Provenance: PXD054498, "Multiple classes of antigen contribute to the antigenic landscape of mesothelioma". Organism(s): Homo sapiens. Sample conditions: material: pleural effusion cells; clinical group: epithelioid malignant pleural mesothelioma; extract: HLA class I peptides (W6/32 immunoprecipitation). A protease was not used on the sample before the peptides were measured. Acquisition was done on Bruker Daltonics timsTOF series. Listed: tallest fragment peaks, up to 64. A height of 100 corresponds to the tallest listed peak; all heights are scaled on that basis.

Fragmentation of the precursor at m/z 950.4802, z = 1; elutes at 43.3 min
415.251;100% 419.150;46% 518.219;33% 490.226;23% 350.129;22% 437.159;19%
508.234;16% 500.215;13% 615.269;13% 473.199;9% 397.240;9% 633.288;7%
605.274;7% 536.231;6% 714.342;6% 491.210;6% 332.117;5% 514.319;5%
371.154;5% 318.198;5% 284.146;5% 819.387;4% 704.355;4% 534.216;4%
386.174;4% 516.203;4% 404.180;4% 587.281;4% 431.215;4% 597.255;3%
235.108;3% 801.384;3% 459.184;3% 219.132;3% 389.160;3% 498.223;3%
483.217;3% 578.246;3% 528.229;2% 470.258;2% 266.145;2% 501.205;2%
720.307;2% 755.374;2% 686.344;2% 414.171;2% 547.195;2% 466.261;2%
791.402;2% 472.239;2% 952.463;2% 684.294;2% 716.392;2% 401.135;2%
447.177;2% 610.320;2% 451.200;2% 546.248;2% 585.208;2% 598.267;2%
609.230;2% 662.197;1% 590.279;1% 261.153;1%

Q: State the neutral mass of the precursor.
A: 949.473 Da, where the mass equals 1 times (m/z − 1.00728).

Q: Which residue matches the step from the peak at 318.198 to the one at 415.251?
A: The separation is 97.053, consistent with proline (P) at residue mass 97.053.

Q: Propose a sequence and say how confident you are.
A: SFDSVPVSL
Confidence in the match: 99%

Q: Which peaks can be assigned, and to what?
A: y2+ at 219.13, y3+ at 318.20, y4+ at 415.25, y5+ at 514.32, y7+ at 716.39, b2+ at 235.11, b3+ at 350.13, b4+ at 437.16, b5+ at 536.23, b6+ at 633.29, b8+ at 819.39, y4-H2O+ at 397.24, b4-H2O+ at 419.15, b5-H2O+ at 518.22, b6-H2O+ at 615.27, b7-H2O+ at 714.34, b8-H2O+ at 801.38, a5+ at 508.23

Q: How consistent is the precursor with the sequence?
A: We calculate m/z 950.4829, so the error is -2.9 ppm.